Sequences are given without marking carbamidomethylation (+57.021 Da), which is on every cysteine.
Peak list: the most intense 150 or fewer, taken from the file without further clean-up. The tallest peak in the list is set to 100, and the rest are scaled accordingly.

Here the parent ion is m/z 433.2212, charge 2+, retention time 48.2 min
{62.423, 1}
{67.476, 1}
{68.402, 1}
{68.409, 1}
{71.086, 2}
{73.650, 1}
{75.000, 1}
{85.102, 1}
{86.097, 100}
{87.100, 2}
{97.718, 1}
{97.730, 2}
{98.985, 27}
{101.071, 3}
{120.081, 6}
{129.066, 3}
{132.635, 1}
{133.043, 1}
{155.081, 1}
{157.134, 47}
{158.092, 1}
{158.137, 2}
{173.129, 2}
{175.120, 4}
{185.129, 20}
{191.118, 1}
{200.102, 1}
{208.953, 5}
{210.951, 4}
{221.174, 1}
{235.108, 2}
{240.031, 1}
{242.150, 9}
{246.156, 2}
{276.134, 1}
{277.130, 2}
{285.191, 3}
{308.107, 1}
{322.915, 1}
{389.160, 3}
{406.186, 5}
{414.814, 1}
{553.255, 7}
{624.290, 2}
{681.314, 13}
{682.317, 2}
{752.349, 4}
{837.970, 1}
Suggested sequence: LAGAFCAR (confident)
Mods: only the fixed ones; Calculated mass: 864.4276 Da; Precursor mass error: +0.3 ppm; Share of listed intensity explained: 80%; Bond coverage: 7 of 7; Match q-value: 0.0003
Ion assignments:
86.097 → L/I immonium
157.134 → a2
185.129 → b2
681.314 → y6
242.150 → b3
553.255 → y4
120.081 → F immonium
406.186 → y3
175.120 → y1
752.349 → y7
389.160 → y3-NH3
129.066 → internal AG
101.071 → internal AG-CO
246.156 → y2
277.130 → y4++
87.100 → L/I immonium M+1
682.317 → y6 M+1
624.290 → y5
158.137 → a2 M+1
276.134 → internal GAF
158.092 → y1-NH3
133.043 → C(cam) immonium
200.102 → internal AGA
308.107 → internal FC

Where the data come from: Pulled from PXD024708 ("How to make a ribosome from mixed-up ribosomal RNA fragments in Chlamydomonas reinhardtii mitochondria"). Taxonomy: Chlamydomonas reinhardtii. The study characterises the mitochondrial ribosome of the green alga Chlamydomonas reinhardtii by biochemistry, cryo-EM, cryo-ET and amiRNA knockdowns. Mitoribosomes were isolated from purified mitochondria by sucrose density gradients, and gradient fractions were analysed by nanoLC-MS/MS to identify their protein composition. Only one run is deposited here. The proteins had been digested by trypsin. Analysis was carried out on Q Exactive.